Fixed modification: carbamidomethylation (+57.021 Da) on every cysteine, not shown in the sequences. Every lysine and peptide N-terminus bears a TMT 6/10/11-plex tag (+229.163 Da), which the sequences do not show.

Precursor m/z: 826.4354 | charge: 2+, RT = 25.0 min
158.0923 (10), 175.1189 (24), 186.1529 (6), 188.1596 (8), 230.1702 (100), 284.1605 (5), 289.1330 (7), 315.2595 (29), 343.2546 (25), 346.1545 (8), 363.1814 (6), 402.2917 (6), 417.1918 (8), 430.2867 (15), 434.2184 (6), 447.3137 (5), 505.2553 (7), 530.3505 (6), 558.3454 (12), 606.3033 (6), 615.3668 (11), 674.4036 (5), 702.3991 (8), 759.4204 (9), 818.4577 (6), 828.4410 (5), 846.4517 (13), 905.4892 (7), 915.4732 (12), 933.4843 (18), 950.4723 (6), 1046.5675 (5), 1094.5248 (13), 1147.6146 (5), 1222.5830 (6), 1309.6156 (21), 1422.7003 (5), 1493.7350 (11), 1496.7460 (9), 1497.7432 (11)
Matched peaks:
175.1189	y1
363.1814	y3
434.2184	y4
505.2553	y5
606.3033	y6
950.4723	y10
1094.5248	y12
1222.5830	y13
1309.6156	y14
343.2546	b1
430.2867	b2
558.3454	b3
615.3668	b4
702.3991	b5
759.4204	b6
846.4517	b7
933.4843	b8
1046.5675	b9
1147.6146	b10
158.0923	y1-NH3
289.1330	y2-NH3
346.1545	y3-NH3
417.1918	y4-NH3
828.4410	b7-H2O
915.4732	b8-H2O
315.2595	a1
402.2917	a2
530.3505	a3
674.4036	a5
818.4577	a7
905.4892	a8
230.1702	whole tag
Candidates, best first:
1. LSQGSGSSITAAGMR, 99%
Modified residues: only the fixed ones
Monoisotopic mass: 1650.8562 Da
Precursor error: +0.0 ppm
Bonds covered: 13 of 14
Protein: Ras/Rap GTPase-activating protein SynGAP (Syngap1, Q9QUH6)
Measured neutral mass: 1650.856 Da
Residues the ladder does not order: G13-M14

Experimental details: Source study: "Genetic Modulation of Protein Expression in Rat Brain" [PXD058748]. This one is from Rattus norvegicus. Experimental condition: material: whole brain. The proteins were cleaved with trypsin. Fragmentation: HCD; instrument: Orbitrap Fusion.